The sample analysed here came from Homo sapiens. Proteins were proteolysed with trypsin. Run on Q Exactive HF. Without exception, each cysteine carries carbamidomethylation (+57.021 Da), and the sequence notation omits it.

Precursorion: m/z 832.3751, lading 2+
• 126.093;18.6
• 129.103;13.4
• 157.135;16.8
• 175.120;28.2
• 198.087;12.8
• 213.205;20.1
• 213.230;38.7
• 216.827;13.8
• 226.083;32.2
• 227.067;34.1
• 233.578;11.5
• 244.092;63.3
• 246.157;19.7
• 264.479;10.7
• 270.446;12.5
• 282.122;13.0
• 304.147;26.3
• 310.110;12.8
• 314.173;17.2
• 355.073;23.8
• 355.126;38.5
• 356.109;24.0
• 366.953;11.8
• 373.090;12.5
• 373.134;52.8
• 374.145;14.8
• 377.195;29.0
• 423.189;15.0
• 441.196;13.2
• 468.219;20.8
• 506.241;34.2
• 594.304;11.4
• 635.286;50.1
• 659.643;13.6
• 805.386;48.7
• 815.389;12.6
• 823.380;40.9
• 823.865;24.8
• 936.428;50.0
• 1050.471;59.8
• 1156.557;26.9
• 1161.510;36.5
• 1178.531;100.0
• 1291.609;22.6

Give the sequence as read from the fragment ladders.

Given a precursor m/z of 832.3751 and a charge of 2+, the neutral mass equals 1662.736 Da.

Here is the y series, read from the C-terminus and starting from water plus a proton (19.018):
y1 175.120: +156.102 = R
y2 246.157: +71.037 = A
y3 377.195: +131.038 = M
y4 506.241: +129.046 = E
y5 635.286: +129.045 = E
y? 805.386: +170.100 = perhaps A + V, or G + L/I (order unknown)
y? 936.428: +131.042 = M
y? 1050.471: +114.043 = N
y? 1178.531: +128.060 = Q
y? 1291.609: +113.078 = L/I
Subtract the last y ion from the whole peptide (MH+): 372.13 = a gap that this step does not resolve

Reading from the N-terminal end, the b series starts at a proton (1.007):
b2 244.092: +243.085 = perhaps D + Q, or E + N, or G + W (order unknown)
b3 373.134: +129.042 = E

What the steps support is [243.085]ELQNM[170.100]EEMAR; they leave the rest open. L stands for leucine or isoleucine, which have the same mass.

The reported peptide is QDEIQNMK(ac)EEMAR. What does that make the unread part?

243.085 Da is QD, whose residues add up to 243.086.
170.100 Da is K(ac), whose residues add up to 170.106.
Total: 1662.734 Da calculated, 1662.736 Da from the precursor.

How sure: 99%
Fragment assignments: imm K(ac)-NH3 126.093, y1 175.120, b2-H2O 226.083, b2-NH3 227.067, b2 244.092, y2 246.157, b3-H2O 355.126, b3-NH3 356.109, b3 373.134, y3 377.195, y4 506.241, y5 635.286, y6 805.386, precursor-H2O++ 823.380, precursor-NH3++ 823.865, y7 936.428, y8 1050.471, y9-NH3 1161.510, y9 1178.531, y10 1291.609